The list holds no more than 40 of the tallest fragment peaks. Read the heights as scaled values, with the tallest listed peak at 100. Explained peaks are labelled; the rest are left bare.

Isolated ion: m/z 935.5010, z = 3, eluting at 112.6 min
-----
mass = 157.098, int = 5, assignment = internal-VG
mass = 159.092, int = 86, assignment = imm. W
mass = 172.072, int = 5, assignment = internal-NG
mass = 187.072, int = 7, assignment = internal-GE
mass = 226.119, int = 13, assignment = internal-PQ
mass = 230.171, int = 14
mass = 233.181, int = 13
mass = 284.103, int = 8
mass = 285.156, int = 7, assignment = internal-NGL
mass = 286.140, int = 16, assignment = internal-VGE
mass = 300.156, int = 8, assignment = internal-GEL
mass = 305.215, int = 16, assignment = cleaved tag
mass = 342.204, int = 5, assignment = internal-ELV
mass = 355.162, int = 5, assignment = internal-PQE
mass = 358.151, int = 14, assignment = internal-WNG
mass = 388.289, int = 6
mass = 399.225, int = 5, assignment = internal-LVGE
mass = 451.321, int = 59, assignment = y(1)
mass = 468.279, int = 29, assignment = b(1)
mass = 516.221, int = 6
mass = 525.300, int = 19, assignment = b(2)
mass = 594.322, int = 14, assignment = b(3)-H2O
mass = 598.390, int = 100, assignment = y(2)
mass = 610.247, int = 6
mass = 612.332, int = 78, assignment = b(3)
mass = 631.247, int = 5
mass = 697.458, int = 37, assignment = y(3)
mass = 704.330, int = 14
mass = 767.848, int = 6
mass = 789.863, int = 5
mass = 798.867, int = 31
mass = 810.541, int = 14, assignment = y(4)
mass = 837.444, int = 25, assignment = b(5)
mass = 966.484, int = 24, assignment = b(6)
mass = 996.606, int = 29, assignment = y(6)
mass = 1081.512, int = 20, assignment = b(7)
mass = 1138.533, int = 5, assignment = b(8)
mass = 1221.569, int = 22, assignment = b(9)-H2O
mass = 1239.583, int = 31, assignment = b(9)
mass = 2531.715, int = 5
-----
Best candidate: [TMTpro]-YGSPQEDGTWNGLVGELVFK[TMTpro]
Estimated confidence: almost certain
Other contenders: none found
Modified residues: a TMTpro tag on the N-terminus and a TMTpro tag on K20 | Chemical formula: C116[13C]14H196N26[15N]4O38 | Monoisotopic mass: 2803.4678 Da | Mass error: +4.8 ppm | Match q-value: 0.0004 | Protein: Glutamate receptor ionotropic, delta-2 (Grid2, Q63226) | Protein positions: 496-515 | Species: Rattus norvegicus | Neutral mass: 2803.481 Da | Order not shown by the fragments: P4-Q5, W10-V14, G15-E16

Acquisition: The material is from Rattus norvegicus. Recorded for this sample: material: whole brain. The digestion used trypsin. These are HCD spectra acquired on Orbitrap Fusion.